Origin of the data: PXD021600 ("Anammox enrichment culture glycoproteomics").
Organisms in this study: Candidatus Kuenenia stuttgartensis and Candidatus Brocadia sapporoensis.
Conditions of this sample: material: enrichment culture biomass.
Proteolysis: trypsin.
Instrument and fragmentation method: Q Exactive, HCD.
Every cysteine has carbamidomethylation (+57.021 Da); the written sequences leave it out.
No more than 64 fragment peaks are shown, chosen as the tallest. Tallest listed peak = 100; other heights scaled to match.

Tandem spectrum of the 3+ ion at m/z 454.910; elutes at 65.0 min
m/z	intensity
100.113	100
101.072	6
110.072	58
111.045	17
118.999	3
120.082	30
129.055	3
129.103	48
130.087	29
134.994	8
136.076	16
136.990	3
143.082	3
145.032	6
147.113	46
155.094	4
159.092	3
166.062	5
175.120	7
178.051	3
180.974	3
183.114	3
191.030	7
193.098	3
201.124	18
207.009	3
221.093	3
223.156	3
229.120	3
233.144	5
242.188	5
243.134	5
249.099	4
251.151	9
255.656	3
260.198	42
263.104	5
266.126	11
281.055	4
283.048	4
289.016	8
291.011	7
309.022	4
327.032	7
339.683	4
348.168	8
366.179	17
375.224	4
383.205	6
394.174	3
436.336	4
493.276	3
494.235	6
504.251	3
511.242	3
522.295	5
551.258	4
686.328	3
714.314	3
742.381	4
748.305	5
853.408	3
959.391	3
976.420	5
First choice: no peptide assigned
Neutral mass: 1361.708 Da